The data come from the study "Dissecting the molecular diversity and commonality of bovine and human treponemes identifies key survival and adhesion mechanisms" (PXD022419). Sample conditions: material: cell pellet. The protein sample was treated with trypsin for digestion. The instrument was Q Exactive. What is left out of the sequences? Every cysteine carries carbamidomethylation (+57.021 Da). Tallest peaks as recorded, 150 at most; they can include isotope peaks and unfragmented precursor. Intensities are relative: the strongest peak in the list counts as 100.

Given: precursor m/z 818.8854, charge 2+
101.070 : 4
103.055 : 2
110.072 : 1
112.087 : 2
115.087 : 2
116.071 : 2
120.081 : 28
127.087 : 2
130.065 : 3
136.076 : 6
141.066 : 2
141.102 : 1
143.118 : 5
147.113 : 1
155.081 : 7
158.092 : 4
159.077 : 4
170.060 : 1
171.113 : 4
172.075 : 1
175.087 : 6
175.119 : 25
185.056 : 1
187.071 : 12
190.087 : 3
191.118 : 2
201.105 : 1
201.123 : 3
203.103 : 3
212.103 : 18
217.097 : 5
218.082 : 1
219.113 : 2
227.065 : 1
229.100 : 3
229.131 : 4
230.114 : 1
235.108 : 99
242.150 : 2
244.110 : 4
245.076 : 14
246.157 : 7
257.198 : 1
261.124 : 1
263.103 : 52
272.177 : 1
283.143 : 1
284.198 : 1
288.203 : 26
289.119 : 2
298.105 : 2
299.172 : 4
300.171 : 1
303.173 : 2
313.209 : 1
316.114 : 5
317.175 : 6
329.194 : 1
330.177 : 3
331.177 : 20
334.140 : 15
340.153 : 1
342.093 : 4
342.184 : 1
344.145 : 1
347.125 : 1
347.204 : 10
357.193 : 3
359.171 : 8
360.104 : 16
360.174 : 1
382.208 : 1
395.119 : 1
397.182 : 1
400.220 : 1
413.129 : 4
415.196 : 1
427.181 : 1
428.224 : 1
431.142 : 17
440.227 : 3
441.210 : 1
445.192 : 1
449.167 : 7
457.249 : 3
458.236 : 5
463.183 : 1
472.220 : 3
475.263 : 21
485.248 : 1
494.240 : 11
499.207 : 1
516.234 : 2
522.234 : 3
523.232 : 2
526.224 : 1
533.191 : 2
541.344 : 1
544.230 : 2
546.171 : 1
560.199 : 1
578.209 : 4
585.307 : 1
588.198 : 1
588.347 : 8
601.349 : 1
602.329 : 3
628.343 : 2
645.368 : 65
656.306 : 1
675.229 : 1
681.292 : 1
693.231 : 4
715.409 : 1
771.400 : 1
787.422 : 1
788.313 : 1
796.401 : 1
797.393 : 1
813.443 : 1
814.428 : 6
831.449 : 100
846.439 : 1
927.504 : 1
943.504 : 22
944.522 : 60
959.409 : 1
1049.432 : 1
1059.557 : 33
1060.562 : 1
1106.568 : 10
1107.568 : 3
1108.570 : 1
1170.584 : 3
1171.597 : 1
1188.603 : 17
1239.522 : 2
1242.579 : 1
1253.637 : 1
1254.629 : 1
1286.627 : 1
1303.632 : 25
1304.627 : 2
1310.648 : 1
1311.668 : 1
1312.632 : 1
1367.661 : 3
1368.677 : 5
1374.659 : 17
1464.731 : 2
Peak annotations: 175.119 y1 +R, 246.157 y2 +A, 347.204 y3 +T, 475.263 y4 +Q, 588.347 y5 +I, 645.368 y6 +G, 831.449 y7 +W, 1059.557 y9 +DI, 1188.603 y10 +E, 1303.632 y11 +D, 1374.659 y12 +A, 263.103 b2 +DF, 334.140 b3 +A, 449.167 b4 +D, 578.209 b5 +E, 693.231 b6 +D, 158.092 y1-NH3, 229.131 y2-NH3, 329.194 y3-H2O, 330.177 y3-NH3, 457.249 y4-H2O, 458.236 y4-NH3, 628.343 y6-NH3, 813.443 y7-H2O, 814.428 y7-NH3, 927.504 y8-NH3, 1170.584 y10-H2O, 560.199 b5-H2O, 675.229 b6-H2O, 788.313 b7-H2O, 235.108 a2, 143.118 internal GI-CO, 159.077 internal AD-CO, 171.113 internal GI, 187.071 internal AD, 191.118 internal FA-CO, 212.103 internal QT-H2O, 219.113 internal FA, 227.065 internal DE-H2O, 230.114 internal QT, 242.150 internal IQ, 244.110 internal WG, 245.076 internal DE, 272.177 internal IW-CO, 298.105 internal ADE-H2O, 299.172 internal GIQ, 300.171 internal IW, 316.114 internal ADE, 342.093 internal DED-H2O, 357.193 internal IWG, 360.104 internal DED, 400.220 internal GIQT, 415.196 internal DIW, 431.142 internal ADED, 463.183 internal FADE, 472.220 internal DIWG, 485.248 internal WGIQ, 101.070 imm(Q), 112.087 imm(R-NH3), 120.081 imm(F), 1060.562 y9 iso1, 1171.597 y10-H2O iso1, 1304.627 y11 iso1
Best match: DFADEDIWGIQTAR 0.99
PTMs: none
Molecular formula: C72H105N19O25
Monoisotopic mass: 1635.7529 Da
Matched intensity: 71%
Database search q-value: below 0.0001
Protein: Flagellar filament outer layer protein (flaA, A0A0B7GZY3)
Protein positions: 293-306
Precursor neutral mass: 1635.756 Da